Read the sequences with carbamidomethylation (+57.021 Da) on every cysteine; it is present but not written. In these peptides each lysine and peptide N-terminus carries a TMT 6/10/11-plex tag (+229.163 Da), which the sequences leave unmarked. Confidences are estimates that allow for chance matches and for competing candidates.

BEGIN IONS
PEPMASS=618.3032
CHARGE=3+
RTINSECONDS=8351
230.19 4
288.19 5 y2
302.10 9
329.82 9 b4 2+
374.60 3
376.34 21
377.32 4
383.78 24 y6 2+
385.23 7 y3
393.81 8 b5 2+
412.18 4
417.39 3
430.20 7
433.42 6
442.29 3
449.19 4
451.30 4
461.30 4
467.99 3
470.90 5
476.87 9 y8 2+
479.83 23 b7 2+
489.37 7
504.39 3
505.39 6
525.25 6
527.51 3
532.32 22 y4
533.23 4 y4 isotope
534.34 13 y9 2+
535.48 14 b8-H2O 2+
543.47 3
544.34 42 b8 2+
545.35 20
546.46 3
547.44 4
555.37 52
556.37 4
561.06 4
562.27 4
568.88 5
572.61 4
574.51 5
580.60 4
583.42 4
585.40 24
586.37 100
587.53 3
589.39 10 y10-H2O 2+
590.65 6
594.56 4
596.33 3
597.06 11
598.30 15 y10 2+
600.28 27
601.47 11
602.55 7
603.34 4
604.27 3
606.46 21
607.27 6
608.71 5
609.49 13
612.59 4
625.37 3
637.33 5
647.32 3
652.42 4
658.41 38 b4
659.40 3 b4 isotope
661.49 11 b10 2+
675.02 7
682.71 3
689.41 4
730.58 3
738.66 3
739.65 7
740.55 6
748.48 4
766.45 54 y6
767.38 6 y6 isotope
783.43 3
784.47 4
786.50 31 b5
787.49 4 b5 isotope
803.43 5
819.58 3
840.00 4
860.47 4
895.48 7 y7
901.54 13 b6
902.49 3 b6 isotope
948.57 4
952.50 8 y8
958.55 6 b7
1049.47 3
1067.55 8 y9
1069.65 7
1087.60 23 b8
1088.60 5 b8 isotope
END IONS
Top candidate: DSLLQDGEFSM(ox)D(-h2o)LR (confidence 80%); or DSLLQDGEFS(-h2o)M(ox)DLR (confidence 5%); or none of these (confidence 15%)
The doubt is over which residue is modified.
Protein's organism: Homo sapiens

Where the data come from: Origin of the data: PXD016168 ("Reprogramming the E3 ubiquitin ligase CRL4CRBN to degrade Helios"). Organism(s): Homo sapiens. Sample conditions: run type: fraction series; strain: Jurkat; material: cells; health: T-cell acute lymphoblastic leukemia cell line; time: 4 hours; tmt channels: vehicle (DMSO) x3, ALV1 1 µM, ALV2 1 µM; fraction: 15. Protease used: trypsin. The peptide ions were fragmented by CID; the mass spectrometer was Orbitrap Fusion Lumos. Fragment tolerance: 0.5 m/z.